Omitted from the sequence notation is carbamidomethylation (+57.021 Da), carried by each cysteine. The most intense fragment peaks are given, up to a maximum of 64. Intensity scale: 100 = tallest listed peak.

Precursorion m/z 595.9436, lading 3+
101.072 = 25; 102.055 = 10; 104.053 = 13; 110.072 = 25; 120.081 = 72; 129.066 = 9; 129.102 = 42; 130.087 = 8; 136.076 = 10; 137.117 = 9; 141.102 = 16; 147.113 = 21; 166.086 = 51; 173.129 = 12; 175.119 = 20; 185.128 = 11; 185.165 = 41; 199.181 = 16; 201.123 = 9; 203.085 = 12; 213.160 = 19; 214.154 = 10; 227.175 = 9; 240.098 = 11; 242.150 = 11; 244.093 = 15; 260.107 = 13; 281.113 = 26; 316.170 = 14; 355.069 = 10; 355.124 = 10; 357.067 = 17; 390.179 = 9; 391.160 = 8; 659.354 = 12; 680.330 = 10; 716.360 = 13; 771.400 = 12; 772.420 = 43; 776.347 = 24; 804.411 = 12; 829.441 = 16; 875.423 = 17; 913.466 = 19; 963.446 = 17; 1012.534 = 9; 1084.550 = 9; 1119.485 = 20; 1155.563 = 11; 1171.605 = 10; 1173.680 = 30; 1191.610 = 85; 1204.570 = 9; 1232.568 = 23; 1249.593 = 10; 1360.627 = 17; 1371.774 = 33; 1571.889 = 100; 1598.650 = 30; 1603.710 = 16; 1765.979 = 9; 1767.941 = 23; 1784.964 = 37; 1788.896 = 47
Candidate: QQHGEANKENIQQDF
Confidence: 60%
Precursor neutral mass: 1784.809 Da
Peak annotations:
mz,ion
166.086,y1 +F
281.113,y2 +D
1249.593,b11
391.160,y3-H2O
240.098,b2-NH3
875.423,b8-H2O
1119.485,b10-NH3
1232.568,b11-NH3
1360.627,b12-NH3
680.330,b12-H2O^2
1603.710,b14-NH3
101.072,a1
102.055,immonium E
110.072,immonium H
120.081,immonium F

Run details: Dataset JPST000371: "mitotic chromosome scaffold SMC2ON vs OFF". Sample from Gallus gallus. Recorded for this sample: material: mitotic chromosome scaffold; silac mix: SMC2 on versus SMC2 off. The digestion used trypsin. Acquisition instrument: LTQ Orbitrap Velos.